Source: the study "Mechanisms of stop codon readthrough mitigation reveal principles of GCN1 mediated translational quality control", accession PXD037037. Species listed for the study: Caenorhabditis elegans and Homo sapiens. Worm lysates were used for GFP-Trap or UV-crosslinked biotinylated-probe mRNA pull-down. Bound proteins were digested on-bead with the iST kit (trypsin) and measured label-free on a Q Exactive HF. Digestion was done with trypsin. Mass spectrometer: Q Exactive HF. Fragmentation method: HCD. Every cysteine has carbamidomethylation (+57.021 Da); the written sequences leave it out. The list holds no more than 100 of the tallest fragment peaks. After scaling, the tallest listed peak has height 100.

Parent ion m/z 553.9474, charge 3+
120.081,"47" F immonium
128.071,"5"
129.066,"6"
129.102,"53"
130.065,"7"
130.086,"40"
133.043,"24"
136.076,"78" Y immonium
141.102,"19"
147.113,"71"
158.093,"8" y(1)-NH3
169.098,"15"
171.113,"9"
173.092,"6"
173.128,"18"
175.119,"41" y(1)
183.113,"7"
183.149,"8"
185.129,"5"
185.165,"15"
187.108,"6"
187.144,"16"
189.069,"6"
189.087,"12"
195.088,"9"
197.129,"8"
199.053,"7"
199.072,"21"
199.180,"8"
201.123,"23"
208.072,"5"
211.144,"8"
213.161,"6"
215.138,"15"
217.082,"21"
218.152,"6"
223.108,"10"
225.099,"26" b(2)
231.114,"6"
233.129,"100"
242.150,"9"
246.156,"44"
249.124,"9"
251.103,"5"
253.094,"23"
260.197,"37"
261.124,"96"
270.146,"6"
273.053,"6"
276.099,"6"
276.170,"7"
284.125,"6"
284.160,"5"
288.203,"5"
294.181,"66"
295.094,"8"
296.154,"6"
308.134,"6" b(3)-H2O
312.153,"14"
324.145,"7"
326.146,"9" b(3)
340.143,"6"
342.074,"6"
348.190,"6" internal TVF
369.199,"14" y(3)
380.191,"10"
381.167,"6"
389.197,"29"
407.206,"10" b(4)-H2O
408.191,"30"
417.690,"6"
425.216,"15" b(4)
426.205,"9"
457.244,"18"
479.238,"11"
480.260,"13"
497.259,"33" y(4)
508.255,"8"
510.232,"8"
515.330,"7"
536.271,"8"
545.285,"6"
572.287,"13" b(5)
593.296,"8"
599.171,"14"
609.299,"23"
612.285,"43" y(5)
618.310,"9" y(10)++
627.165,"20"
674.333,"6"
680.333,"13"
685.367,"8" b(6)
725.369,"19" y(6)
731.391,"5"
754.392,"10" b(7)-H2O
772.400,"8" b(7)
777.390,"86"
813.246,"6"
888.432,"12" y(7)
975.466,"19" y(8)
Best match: SHTVFISYIDQGHR (almost certain)
Elemental formula: C74H110N22O22; Calculated monoisotopic mass: 1658.8165 Da; Matched intensity: 25%; Cleavages seen: 11 of 13; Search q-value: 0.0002; Source protein: Uncharacterized protein mtre-1 (mtre-1, Q09347); Protein positions: 82-95; Taxon: Caenorhabditis elegans; Neutral mass: 1658.820 Da; Residues the ladder does not order: S1-H2, G12-H13